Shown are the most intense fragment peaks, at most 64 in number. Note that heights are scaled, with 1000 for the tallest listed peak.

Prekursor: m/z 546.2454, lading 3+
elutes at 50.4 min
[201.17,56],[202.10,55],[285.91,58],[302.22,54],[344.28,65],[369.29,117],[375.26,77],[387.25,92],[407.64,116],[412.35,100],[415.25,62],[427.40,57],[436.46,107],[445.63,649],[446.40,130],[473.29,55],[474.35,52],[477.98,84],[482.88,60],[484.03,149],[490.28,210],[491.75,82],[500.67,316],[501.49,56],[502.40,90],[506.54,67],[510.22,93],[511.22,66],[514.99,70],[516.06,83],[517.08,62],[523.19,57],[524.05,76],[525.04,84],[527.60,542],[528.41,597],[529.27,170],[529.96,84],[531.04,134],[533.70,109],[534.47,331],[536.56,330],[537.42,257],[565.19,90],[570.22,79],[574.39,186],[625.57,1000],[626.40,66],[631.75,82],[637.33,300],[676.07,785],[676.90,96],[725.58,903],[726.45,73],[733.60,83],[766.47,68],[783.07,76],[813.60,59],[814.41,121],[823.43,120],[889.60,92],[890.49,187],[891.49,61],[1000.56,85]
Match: THETTPFGEFDAER
Estimated confidence: fairly high, 90%
Other possibilities: nothing close
Elemental formula: C71H101N19O26
Precursor mass error: -1.3 ppm
Bond coverage: 6 of 13
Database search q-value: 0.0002
Protein: Lrp/AsnC family transcriptional regulator (FQA18_06085, A0A558GCN2)
Position in protein: 142-155
Species: Haloferax volcanii
Neutral mass: 1635.714 Da
Order taken from the database: T1-T5, P6-F7, A12-R14
Ion assignments: {"375.26": "y3", "490.28": "y4", "637.33": "y5", "766.47": "y6", "823.43": "y7", "412.35": "y7^2", "534.47": "y9^2", "570.22": "b5", "814.41": "b7", "407.64": "b7^2", "436.46": "b8^2", "1000.56": "b9", "500.67": "b9^2", "574.39": "b10^2", "631.75": "b11^2", "473.29": "y4-NH3", "427.40": "b8-H2O^2", "491.75": "b9-H2O^2"}

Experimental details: The sample was prepared from Haloferax volcanii. Sample details: strain: H66; genotype: wild type; material: cells; extract: cytosolic fraction; medium: Hv-Ca medium with uracil; time: exponential phase (OD650 0.6-0.74). Enzyme used for proteolysis: trypsin. MS/MS on LTQ Orbitrap Velos, fragmentation by CID. Fragment tolerance: 0.5 m/z.